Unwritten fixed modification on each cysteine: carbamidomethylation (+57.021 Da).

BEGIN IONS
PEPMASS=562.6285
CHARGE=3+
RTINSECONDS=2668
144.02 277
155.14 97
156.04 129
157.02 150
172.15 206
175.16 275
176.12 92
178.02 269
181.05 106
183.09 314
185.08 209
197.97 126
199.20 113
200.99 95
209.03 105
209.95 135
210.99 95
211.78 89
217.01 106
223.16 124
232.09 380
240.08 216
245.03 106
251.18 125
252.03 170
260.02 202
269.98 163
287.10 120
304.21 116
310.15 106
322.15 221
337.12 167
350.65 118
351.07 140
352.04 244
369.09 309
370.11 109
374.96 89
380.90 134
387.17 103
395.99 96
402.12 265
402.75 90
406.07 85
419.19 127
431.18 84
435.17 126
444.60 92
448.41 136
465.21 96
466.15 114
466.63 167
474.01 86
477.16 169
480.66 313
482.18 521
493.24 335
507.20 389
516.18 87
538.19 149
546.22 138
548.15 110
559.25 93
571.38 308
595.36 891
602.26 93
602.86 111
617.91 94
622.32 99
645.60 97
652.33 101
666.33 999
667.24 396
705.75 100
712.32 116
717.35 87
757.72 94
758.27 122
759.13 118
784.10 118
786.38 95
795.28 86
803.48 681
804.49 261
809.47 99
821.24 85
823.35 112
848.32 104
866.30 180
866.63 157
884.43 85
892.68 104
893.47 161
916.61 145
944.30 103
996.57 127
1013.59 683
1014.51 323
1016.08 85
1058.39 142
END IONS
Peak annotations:
y(1) +R	175.16
y(2) +G	232.09
y(3) +H	369.09
y(4) +L	482.18
y(5) +L	595.36
y(6) +A	666.33
y(7) +H	803.48
y(8) +L	916.61
y(9) +P	1013.59
y(9)++	507.20
y(10)++ +K	571.38
b(1) +[Carbamyl]-Q	172.15
b(2) +D	287.10
b(5)++ +EEK	337.12
b(9)++	546.22
b(10)++ +L	602.86
y(4)-NH3	465.21
y(3) isotope	370.11
y(6) isotope	667.24
y(7) isotope	804.49
y(9) isotope	1014.51
Peptide call: [Carbamyl]-QDEEKPLHALLHGR
Match confidence: high
Formula: C72H116N24O23
Calculated mass: 1684.8645 Da
Intensity explained: 42%
Measured neutral mass: 1684.864 Da

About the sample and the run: The digesting enzyme was trypsin. Fragmentation was carried out by HCD. Low-resolution MS/MS; allow 0.5 m/z on fragment masses.